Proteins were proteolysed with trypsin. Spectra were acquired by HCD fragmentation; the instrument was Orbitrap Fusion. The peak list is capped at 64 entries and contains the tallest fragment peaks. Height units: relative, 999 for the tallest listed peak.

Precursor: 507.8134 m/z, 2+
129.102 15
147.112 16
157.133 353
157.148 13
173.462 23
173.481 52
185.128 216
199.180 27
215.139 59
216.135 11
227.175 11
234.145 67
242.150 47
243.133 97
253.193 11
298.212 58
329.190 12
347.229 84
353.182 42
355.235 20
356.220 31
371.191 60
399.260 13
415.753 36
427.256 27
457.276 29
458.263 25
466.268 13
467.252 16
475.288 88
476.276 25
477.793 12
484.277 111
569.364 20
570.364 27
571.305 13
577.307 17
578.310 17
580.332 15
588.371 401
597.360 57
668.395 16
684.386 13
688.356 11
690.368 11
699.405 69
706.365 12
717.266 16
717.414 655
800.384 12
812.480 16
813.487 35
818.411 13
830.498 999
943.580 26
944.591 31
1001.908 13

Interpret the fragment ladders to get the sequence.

The precursor has m/z 507.8134 and charge 2+, which gives a neutral mass of 1013.612 Da.

From the C-terminus, the y series, with water plus one proton (19.018) as its origin:
y1 147.112: +128.094 = K
y2 234.145: +87.033 = S
y3 347.229: +113.084 = L/I
y4 475.288: +128.059 = Q
y5 588.371: +113.083 = L/I
y6 717.414: +129.043 = E
y7 830.498: +113.084 = L/I
y8 943.580: +113.082 = L/I
Interval from the last y ion to the full peptide (MH+): 71.04 = A

b series | from N-terminus | start H+ (1.007):
b2 185.128: +184.121 = maybe A + L/I; order not shown
b3 298.212: +113.084 = L/I
b4 427.256: +129.044 = E
b6 668.395: +241.139 = maybe L/I + Q; order not shown
Beyond the last b ion, up to the whole peptide (MH+, less water): 328.21 = residues left unassigned

The matching peptide is ALLELQISK; 1013.612 Da is its calculated mass. Note that the steps do not separate L from I.

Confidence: 0.99
Peaks accounted for:
  830.498 y7
  717.414 y6
  588.371 y5
  157.133 a2
  185.128 b2
  484.277 LELQ internal
  243.133 LE internal
  475.288 y4
  347.229 y3
  699.405 y6-18
  234.145 y2
  371.191 ELQ internal
  215.139 LE-28 internal
  298.212 b3
  242.150 LQ internal
  353.182 ELQ-18 internal
  415.753 y7^2+
  356.220 LLE internal
  944.591 y8 13C
  457.276 y4-18
  570.364 y5-18
  199.180 LL-28 internal
  427.256 b4
  943.580 y8
  458.263 y4-17
  355.235 LQI internal
  668.395 b6
  812.480 y7-18
  147.112 y1
  129.102 y1-18
  399.260 a4
  227.175 LL internal
  216.135 y2-18